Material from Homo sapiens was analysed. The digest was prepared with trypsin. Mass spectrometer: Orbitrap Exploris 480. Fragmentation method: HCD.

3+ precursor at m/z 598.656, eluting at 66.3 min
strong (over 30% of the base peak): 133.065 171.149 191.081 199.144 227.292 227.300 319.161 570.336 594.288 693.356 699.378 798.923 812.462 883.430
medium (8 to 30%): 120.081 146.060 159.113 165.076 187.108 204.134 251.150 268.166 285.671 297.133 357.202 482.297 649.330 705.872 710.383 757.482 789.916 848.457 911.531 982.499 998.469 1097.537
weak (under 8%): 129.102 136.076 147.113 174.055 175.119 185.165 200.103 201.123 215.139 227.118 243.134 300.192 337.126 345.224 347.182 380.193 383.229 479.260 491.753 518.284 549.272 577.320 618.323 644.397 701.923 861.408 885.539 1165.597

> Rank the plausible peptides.
HLEVDVW[Trp->Kynurenin]VIEPQGLR
Reliability: high

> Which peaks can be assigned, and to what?
175.119: y1 | 251.150: b2 | 285.671: y5^2 | 345.224: y3 | 347.182: b6^2 | 380.193: b3 | 479.260: b4 | 491.753: b8^2 | 570.336: y5 | 594.288: b5 | 693.356: b6 | 699.378: y6 | 812.462: y7 | 883.430: b7 | 911.531: y8 | 982.499: b8

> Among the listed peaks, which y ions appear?
y1, y3, y5, y6, y7 and y8.

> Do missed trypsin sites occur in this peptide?
Missed cleavages: none.